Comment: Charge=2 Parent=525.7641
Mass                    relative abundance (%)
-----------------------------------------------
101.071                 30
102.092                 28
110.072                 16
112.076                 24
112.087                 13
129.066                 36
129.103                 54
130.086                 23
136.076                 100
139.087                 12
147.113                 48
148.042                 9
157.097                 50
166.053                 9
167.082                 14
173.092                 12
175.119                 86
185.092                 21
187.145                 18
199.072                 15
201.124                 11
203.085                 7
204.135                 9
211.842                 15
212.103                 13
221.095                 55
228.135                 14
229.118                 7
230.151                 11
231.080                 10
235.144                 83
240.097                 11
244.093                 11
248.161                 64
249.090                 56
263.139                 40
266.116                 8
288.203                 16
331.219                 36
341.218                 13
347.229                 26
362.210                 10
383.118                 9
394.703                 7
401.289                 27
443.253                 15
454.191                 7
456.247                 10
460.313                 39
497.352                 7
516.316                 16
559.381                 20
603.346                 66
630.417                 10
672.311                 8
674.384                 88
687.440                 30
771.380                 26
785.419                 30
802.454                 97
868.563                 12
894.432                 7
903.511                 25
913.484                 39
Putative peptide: M(+15.99)TQASDIIR [confident, 99%]
Chemical formula: C42H75N13O16S
Theoretical neutral mass: 1049.5175 Da
Share of listed intensity explained: 35%
Backbone bonds with an ion: 7 of 8
Taxon: Bacillus subtilis
Annotation:
ion	m/z
y1	175.119
y2	288.203
y3	401.289
y4	516.316
y5	603.346
y6	674.384
y7	802.454
b2	249.090
y7-NH3	785.419
b2-CH4SO	185.092
b2-H2O	231.080
a2	221.095
imm Q	101.071
imm R-NH3	112.087

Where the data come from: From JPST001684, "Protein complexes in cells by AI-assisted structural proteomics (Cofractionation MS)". The sample under study is from Bacillus subtilis subsp. subtilis str. 168. Experimental condition: strain: 168. Proteins were subjected to digestion with trypsin. Spectra from Q Exactive.